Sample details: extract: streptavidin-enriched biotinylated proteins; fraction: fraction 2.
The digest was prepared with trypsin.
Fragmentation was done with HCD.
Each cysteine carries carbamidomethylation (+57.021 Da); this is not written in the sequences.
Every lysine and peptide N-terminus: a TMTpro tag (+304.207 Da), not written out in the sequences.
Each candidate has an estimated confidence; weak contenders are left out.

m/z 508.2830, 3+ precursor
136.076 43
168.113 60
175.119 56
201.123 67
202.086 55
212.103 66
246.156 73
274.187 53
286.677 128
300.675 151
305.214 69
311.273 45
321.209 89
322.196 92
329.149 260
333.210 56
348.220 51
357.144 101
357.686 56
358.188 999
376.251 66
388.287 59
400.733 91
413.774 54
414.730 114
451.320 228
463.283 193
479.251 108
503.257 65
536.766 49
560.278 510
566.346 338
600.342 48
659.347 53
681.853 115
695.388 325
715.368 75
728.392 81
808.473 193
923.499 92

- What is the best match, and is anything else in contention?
  ASHDLEDK (99%)

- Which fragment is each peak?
  358.188: b4++ | 566.346: y2 | 695.388: y3 | 451.320: y1 | 463.283: b2 | 808.473: y4 | 300.675: b3++ | 414.730: b5++ | 479.251: b6++ | 923.499: y5 | 715.368: b4 | 305.214: intact tag | 376.251: b1 | 536.766: b7++ | 600.342: b3